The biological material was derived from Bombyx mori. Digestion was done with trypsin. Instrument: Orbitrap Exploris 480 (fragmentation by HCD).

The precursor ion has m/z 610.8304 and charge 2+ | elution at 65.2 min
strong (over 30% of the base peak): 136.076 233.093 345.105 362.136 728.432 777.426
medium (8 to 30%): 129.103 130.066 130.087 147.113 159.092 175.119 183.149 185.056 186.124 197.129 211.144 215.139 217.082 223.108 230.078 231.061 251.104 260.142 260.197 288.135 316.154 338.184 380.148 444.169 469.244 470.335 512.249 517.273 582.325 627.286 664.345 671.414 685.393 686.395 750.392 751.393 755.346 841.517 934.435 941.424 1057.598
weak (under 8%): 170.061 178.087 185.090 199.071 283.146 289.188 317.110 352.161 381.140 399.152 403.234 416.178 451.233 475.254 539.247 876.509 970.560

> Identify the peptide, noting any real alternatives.
YSEIGGGSPILK
Posterior probability: 0.99
Close rivals: none found

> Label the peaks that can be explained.
129.103 y1-H2O
130.087 y1-NH3
136.076 immonium Y
147.113 y1
183.149 int PI-CO
199.071 int SE-H2O
211.144 int PI
217.082 int SE
223.108 a2
233.093 b2-H2O
251.104 b2
260.197 y2
362.136 b3-H2O
380.148 b3
470.335 y4
671.414 y7
728.432 y8
841.517 y9
970.560 y10
1057.598 y11

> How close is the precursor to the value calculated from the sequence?
Calculated m/z: 610.8297; error: +1.1 ppm.

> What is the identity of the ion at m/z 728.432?
Peak m/z 728.432 -> y8: the last 8 residues (GGGSPILK), charge 1+.

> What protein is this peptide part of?
Ferrochelatase (A0A8R2LY39), residues 86 to 97.